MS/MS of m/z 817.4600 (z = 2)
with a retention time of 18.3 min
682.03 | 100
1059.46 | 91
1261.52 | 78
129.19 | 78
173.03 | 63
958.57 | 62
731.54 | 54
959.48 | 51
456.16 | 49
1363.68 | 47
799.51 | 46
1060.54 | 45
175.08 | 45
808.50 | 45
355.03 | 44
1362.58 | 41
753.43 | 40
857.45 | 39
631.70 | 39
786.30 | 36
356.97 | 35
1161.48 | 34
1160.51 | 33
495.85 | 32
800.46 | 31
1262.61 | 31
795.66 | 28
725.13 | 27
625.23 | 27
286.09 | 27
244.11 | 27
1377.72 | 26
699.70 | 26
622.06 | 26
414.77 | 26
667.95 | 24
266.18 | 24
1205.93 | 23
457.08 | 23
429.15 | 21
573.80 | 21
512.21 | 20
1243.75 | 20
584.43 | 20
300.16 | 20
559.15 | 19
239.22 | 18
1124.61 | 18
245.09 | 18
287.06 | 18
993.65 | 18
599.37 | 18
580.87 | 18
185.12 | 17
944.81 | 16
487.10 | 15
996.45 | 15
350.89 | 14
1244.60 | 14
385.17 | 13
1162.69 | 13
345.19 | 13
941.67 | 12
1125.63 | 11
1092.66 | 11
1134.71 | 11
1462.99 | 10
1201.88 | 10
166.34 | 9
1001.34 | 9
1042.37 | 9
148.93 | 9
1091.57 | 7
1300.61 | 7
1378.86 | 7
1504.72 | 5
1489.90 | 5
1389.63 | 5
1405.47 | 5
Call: TAVTTTTTATTKPALR (confidence 0.99)
Intensity explained: 46%; Backbone bonds with an ion: 11 of 15; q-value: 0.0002; Precursor neutral mass: 1632.905 Da; Order not shown by the fragments: T1-A2, P13-L15
Peak annotations:
- 173.03: b2
- 175.08: y1
- 244.11: a3
- 345.19: a4
- 355.03: b4-H2O
- 429.15: y8^2+
- 456.16: y4
- 580.87: y11^2+ or b12-H2O^2+
- 584.43: y5
- 631.70: y12^2+
- 682.03: y13^2+
- 731.54: y14^2+
- 786.30: y7
- 808.50: p-H2O^2+
- 857.45: y8
- 958.57: y9
- 1042.37: y10-NH3
- 1059.46: y10
- 1060.54: y10 isotope
- 1160.51: y11
- 1261.52: y12
- 1262.61: y12 isotope
- 1362.58: y13

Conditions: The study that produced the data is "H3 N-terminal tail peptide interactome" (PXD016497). In terms of species, the sample is from Xenopus laevis. The sample: material: egg extract; extract: biotinylated H3.3 N-terminal tail peptide pull-down, streptavidin beads. Digestion of the proteins employed trypsin. The mass spectrometer used was Orbitrap Fusion, with HCD as the fragmentation method. The fragment scans are low resolution (about ±0.5 m/z).